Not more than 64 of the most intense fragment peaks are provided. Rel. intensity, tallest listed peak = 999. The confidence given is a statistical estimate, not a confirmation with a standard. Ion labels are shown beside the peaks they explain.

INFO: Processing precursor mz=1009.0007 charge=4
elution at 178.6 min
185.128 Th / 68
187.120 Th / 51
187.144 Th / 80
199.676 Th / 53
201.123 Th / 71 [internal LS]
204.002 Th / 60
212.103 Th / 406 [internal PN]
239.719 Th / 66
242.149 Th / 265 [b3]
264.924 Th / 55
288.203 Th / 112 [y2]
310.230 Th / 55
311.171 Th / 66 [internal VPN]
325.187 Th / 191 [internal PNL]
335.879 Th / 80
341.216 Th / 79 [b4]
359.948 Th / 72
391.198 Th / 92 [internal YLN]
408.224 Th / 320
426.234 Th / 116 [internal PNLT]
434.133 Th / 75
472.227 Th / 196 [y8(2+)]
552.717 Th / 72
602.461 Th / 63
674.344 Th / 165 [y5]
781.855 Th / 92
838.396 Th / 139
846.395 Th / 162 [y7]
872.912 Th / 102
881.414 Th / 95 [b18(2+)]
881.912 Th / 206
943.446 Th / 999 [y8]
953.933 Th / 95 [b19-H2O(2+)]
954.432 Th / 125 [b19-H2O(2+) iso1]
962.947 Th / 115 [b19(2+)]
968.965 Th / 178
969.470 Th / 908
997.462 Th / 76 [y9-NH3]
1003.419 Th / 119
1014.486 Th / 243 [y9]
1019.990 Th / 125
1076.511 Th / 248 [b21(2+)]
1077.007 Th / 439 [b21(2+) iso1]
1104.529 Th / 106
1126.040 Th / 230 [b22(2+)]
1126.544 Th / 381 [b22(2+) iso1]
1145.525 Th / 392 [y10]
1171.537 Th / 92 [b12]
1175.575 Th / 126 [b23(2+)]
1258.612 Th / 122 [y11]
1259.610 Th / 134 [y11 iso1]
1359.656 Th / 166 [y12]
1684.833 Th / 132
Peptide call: AGLVGEDGPTHHGAFDLSYLNVVPNLTIMAPGDEQELR
Est. probability: 90%
Modifications: none
Theoretical neutral mass: 4031.9687 Da
Share of listed intensity explained: 65%
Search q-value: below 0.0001
Protein: 1-deoxy-D-xylulose-5-phosphate synthase (dxs, Q8KFI9)
Position in protein: 427-464
Taxon: Chlorobaculum tepidum

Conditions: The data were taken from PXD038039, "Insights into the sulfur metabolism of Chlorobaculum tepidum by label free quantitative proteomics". Sample species: Chlorobaculum tepidum TLS. The enzyme used for digestion was trypsin. The method of fragmentation was HCD.